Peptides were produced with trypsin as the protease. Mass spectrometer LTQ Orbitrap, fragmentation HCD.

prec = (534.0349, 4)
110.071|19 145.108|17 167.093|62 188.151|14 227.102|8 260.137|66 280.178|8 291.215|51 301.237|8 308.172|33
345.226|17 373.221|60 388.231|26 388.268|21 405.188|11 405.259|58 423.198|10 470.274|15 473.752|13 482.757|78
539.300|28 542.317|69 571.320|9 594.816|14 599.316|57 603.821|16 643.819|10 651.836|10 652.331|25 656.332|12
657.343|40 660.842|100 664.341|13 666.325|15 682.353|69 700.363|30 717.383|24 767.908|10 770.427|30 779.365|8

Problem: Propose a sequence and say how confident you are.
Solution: (itraq4)-DLPETLNELH(cam)LDHNK(itraq4)
Confidence: 90%

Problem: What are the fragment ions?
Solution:
ion	m/z
H immonium	110.071
whole tag	145.108
int(PE)	227.102
b1	260.137
int(LH(cam)-CO)	280.178
y1	291.215
int(LH(cam))	308.172
a2	345.226
b2	373.221
y2-NH3	388.231
y2	405.259
int(H(cam)LD)	423.198
b3	470.274
y6-H2O++	473.752
y6++	482.757
y7++	539.300
y3	542.317
a4	571.320
y8-H2O++	594.816
b4	599.316
y8++	603.821
y9-H2O++	651.836
y9-NH3++	652.331
y4	657.343
y9++	660.842
b10++	682.353
b5	700.363
y10++	717.383
y11++	767.908
y5	770.427

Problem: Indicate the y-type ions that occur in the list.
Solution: y1, y2, y3, y4, y5, y6, y7, y8, y9, y10 and y11.

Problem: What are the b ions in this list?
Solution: b1, b2, b3, b4, b5 and b10.

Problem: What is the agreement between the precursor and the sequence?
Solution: Calc. m/z 534.0349, error 0.0 ppm.

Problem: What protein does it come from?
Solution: Biglycan (BGN, P21810), residues 226 to 240.